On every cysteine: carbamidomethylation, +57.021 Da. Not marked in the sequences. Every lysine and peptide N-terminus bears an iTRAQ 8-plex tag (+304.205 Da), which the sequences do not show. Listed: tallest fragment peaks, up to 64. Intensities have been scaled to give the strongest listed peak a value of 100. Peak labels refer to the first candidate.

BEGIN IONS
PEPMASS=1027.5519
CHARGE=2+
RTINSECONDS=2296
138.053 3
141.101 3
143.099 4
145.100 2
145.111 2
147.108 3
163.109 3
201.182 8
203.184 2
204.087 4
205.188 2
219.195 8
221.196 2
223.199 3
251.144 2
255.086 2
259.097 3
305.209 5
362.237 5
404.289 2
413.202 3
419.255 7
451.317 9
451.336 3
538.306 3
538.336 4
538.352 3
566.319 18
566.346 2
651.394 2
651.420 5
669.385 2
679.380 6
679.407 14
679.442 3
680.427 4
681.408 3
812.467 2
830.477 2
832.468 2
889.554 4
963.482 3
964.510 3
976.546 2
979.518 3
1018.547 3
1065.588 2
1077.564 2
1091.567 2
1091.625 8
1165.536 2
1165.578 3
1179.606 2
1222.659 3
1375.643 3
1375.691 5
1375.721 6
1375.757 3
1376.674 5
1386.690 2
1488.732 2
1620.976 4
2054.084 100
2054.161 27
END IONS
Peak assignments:
| m/z | ion |
|---|---|
| 451.317 | y1 +K |
| 538.352 | y2 +S |
| 669.385 | y3 +M |
| 832.468 | y4 +Y |
| 963.482 | y5 +M |
| 1165.536 | y7 +SD |
| 1375.691 | y9 +PI |
| 362.237 | b1 +G |
| 419.255 | b2 +G |
| 566.319 | b3 +F |
| 679.407 | b4 +L |
| 889.554 | b6 +PI |
| 1091.625 | b8 +SD |
| 1222.659 | b9 +M |
| 538.336 | a3 |
| 1018.547 | precursor-H2O 2+ |
| 2054.084 | precursor |
| 413.202 | PISD internal |
Match: GGFLPISDMYMSK [secure]
PTMs: only the fixed ones; Formula: C79[13C]14H148N20[15N]2O25S2; Calculated mass: 2053.0838 Da; Precursor error: +2.7 ppm; Cleavages seen: 10 of 12; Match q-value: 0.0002; Stretches of unproven order: P5-I6, S7-D8

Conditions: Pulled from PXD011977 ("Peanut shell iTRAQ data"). Organism of origin: Arachis hypogaea. The proteins had been digested by trypsin. Spectrometer: TripleTOF 5600.